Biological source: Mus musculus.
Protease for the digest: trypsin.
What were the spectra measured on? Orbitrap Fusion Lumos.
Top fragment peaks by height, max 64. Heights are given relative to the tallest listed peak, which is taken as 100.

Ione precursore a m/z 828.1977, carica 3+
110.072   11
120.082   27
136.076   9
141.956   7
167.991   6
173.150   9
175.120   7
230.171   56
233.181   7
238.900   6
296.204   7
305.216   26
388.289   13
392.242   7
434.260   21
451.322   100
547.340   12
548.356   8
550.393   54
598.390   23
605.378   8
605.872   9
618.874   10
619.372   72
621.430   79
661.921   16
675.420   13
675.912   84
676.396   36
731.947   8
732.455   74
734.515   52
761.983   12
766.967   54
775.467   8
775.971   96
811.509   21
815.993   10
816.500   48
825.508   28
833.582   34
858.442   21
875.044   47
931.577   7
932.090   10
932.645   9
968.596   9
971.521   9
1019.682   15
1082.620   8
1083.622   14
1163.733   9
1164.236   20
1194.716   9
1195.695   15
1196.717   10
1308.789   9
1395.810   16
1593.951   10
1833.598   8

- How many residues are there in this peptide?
  The peptide is 14 residues long.

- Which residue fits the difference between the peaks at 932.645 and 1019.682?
  A difference of 87.037 is observed; it matches serine (S), residue mass 87.032.

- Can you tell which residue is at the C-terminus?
  It is lysine (K).

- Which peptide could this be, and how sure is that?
  [TMTpro]-ELEK[TMTpro]ELLSVVIAVK[TMTpro] (0.99)

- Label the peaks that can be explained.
  305.216 → tag ion
434.260 → b1
451.322 → y1
547.340 → b2
550.393 → y2
619.372 → b5 2+
621.430 → y3
675.912 → b6 2+
676.396 → b3
732.455 → b7 2+
734.515 → y4
766.967 → b8-H2O 2+
775.971 → b8 2+
816.500 → b9-H2O 2+
825.508 → b9 2+
833.582 → y5
875.044 → b10 2+
931.577 → b11 2+
932.645 → y6
1019.682 → y7

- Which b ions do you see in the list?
  b1, b2, b3, b5, b6, b7, b8, b9, b10 and b11.

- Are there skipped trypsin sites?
  Cleavage was missed after K4, for a total of 1.

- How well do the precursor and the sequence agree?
  theoretical_mz=828.1941; error=+4.4 ppm.

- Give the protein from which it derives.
  Phosphofurin acidic cluster sorting protein 2 (Pacs2, Q3V3Q7), residues 54 to 67.